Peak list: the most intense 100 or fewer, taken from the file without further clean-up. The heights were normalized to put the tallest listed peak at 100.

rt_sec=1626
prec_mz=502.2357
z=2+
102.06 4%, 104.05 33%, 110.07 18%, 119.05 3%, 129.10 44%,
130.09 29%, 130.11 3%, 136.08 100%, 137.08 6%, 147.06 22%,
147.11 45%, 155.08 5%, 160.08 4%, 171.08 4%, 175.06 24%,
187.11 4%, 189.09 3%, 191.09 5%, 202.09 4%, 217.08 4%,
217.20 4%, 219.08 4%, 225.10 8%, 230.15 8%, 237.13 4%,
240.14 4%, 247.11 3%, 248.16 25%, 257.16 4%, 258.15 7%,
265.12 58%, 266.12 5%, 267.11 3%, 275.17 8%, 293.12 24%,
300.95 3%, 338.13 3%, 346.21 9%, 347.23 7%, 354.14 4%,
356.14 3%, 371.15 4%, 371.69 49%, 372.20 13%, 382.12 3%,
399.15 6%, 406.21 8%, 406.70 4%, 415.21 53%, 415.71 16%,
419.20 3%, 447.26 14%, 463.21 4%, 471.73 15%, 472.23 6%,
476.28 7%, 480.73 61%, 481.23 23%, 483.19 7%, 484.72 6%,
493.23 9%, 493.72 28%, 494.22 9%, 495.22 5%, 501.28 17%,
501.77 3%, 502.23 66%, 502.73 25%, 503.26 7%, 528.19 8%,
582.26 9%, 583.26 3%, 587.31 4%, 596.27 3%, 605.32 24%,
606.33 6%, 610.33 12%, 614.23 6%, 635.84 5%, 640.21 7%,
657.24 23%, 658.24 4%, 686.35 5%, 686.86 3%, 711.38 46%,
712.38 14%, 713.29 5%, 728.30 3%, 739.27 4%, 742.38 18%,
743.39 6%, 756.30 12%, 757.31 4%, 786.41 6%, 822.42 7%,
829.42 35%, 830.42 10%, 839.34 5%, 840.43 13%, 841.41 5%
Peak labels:
* 147.11 = y1
* 248.16 = y2
* 347.23 = y3
* 476.28 = y4
* 605.32 = y5
* 742.38 = y6
* 371.69 = y6++
* 829.42 = y7
* 415.21 = y7++
* 175.06 = b1
* 399.15 = b3
* 528.19 = b4
* 657.24 = b5
* 756.30 = b6
* 129.10 = y1-H2O
* 130.09 = y1-NH3
* 230.15 = y2-H2O
* 587.31 = y5-H2O
* 406.21 = y7-H2O++
* 839.34 = b7-H2O
* 147.06 = a1
* 371.15 = a3
* 493.23 = p-H2O++
* 493.72 = p-NH3++
* 502.23 = p++
* 225.10 = int(SH)
* 267.11 = int(HE)
* 483.19 = int(SHEE)
* 495.22 = int(HEEV)
* 102.06 = immonium E
* 104.05 = immonium M
* 110.07 = immonium H
* 130.11 = y1-H2O isotope
* 372.20 = y6++ isotope
* 415.71 = y7++ isotope
* 494.22 = p-NH3++ isotope
* 502.73 = p++ isotope
* 606.33 = y5 isotope
* 658.24 = b5 isotope
* 743.39 = y6 isotope
* 757.31 = b6 isotope
* 830.42 = y7 isotope
Interpretation: (carb)-MSHEEVTK, 0.90
Mods: carbamylation on the N-terminus; Calculated mass: 1002.4440 Da; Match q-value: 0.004; From protein: Phosphoketolase family protein (KII88_08430, A0AB35G1H8)

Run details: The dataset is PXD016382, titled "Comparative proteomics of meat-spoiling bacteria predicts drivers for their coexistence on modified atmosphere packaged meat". Sample conditions: material: bacterial cells; medium: meat simulation medium; time: exponential growth phase. The proteins were cleaved with trypsin. The mass spectrometer used was Q Exactive HF-X, with HCD as the fragmentation method.